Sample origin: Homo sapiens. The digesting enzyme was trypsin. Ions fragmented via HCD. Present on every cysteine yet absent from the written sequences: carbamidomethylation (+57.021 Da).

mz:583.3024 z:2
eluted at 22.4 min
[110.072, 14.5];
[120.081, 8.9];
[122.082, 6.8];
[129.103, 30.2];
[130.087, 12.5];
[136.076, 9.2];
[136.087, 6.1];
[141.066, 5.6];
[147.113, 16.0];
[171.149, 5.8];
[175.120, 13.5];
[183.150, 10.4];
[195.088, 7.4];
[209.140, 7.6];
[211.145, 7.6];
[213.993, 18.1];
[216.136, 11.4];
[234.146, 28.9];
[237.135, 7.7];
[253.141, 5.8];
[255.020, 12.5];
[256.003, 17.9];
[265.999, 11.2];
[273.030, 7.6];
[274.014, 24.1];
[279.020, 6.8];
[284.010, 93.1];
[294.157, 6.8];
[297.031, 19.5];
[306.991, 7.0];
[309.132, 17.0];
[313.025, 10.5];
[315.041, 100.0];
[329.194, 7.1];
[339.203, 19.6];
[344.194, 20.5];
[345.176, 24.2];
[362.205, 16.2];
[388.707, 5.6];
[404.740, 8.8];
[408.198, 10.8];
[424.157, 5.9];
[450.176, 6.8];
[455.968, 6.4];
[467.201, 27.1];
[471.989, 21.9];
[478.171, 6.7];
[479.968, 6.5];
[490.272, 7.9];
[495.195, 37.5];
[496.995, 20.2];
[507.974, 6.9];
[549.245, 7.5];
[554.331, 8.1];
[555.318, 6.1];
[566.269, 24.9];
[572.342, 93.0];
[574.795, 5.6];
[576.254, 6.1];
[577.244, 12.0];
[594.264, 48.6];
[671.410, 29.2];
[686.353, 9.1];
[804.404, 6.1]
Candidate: ADNGHVPIQSK 0.99
Monoisotopic mass: 1164.5887 Da | Precursor mass error: +1.3 ppm | Explained intensity: 52% | Cleavages seen: 7 of 10 | Protein: Fc receptor-like protein 2 (FCRL2, Q96LA5) | Location: 277-287 | Precursor neutral mass: 1164.590 Da | Residues the ladder does not order: A1-D2, N3-G4, P7-I8
Peak labels: 110.072 = H immonium; 129.103 = y1-18; 130.087 = y1-17; 147.113 = y1; 216.136 = y2-18; 234.146 = y2; 294.157 = int(GHV); 309.132 = int(NGH); 339.203 = int(PIQ); 344.194 = y3-18; 345.176 = y3-17; 362.205 = y3; 404.740 = y7^2+; 408.198 = int(NGHV); 424.157 = int(DNGH); 467.201 = a5; 478.171 = b5-17; 490.272 = y9^2+; 495.195 = b5; 554.331 = y5-18; 555.318 = y5-17; 566.269 = a6; 572.342 = y5; 574.795 = parent-17^2+; 576.254 = b6-18; 577.244 = b6-17; 594.264 = b6; 671.410 = y6; 804.404 = b8